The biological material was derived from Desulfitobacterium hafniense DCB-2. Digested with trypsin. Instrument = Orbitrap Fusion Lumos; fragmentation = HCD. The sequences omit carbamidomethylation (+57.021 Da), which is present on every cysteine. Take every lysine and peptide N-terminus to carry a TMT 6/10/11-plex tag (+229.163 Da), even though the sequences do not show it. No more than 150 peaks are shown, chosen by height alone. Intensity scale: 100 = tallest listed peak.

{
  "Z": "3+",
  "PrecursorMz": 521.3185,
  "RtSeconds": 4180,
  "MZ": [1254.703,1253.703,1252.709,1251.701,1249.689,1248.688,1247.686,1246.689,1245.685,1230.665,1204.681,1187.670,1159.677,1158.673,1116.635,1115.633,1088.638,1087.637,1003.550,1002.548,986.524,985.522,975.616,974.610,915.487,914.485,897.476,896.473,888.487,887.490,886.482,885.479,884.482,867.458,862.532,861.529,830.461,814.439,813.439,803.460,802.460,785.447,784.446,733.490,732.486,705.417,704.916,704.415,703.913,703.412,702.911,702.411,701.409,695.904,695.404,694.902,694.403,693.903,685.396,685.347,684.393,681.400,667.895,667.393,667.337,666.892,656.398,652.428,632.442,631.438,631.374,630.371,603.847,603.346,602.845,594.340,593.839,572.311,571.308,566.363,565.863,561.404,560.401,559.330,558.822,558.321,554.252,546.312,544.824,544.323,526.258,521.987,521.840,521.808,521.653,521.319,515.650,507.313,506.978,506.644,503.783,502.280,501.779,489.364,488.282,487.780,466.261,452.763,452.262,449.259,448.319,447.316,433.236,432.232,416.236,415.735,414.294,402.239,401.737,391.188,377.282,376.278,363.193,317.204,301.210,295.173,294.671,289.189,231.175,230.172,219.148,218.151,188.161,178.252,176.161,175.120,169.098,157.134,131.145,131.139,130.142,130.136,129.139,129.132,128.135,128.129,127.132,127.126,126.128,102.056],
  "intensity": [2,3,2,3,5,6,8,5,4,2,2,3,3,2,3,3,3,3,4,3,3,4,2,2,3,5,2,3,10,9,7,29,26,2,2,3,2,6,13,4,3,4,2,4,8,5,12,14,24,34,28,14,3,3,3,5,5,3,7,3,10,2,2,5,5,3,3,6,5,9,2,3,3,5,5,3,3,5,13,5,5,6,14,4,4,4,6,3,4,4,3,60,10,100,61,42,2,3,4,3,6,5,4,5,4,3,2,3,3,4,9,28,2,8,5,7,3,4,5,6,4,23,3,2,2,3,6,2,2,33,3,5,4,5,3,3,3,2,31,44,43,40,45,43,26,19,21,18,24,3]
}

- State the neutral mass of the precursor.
  Using (m/z − 1.00728) × 3, the mass is 1560.934 Da.

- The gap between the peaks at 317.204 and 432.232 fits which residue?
  The distance between the peaks is 115.028, which fits the residue mass of aspartate (D), 115.027.

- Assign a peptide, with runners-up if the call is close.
  1) SDRLETALAK, 0.99

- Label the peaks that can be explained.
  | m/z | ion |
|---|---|
| 102.056 | immonium E |
| 126.128 | reporter ion |
| 127.126 | reporter ion |
| 127.132 | reporter ion |
| 128.129 | reporter ion |
| 128.135 | reporter ion |
| 129.132 | reporter ion |
| 129.139 | reporter ion |
| 130.136 | reporter ion |
| 130.142 | reporter ion |
| 131.139 | reporter ion |
| 131.145 | reporter ion |
| 230.172 | whole tag |
| 231.175 | whole tag isotope |
| 294.671 | b3++ |
| 295.173 | b3++ isotope |
| 317.204 | b1 |
| 376.278 | y1 |
| 377.282 | y1 isotope |
| 415.735 | b5++ |
| 416.236 | b5++ isotope |
| 432.232 | b2 |
| 433.236 | b2 isotope |
| 447.316 | y2 |
| 448.319 | y2 isotope |
| 466.261 | b6++ |
| 501.779 | b7++ |
| 521.319 | prec+++ |
| 521.653 | prec+++ isotope |
| 521.987 | prec+++ 2nd isotope |
| 558.321 | b8++ |
| 558.822 | b8++ isotope |
| 560.401 | y3 |
| 561.404 | y3 isotope |
| 565.863 | y8++ |
| 566.363 | y8++ isotope |
| 571.308 | b3-NH3 |
| 572.311 | b3-NH3 isotope |
| 593.839 | b9++ |
| 594.340 | b9++ isotope |
| 631.438 | y4 |
| 632.442 | y4 isotope |
| 684.393 | b4-NH3 |
| 685.396 | b4-NH3 isotope |
| 732.486 | y5 |
| 733.490 | y5 isotope |
| 813.439 | b5-NH3 |
| 814.439 | b5-NH3 isotope |
| 830.461 | b5 |
| 861.529 | y6 |
| 862.532 | y6 isotope |
| 914.485 | b6-NH3 |
| 915.487 | b6-NH3 isotope |
| 974.610 | y7 |
| 975.616 | y7 isotope |
| 985.522 | b7-NH3 |
| 986.524 | b7-NH3 isotope |
| 1002.548 | b7 |
| 1003.550 | b7 isotope |
| 1087.637 | a8 |
| 1088.638 | a8 isotope |
| 1115.633 | b8 |
| 1116.635 | b8 isotope |

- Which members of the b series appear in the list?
  b1, b2, b3, b5, b6, b7, b8 and b9.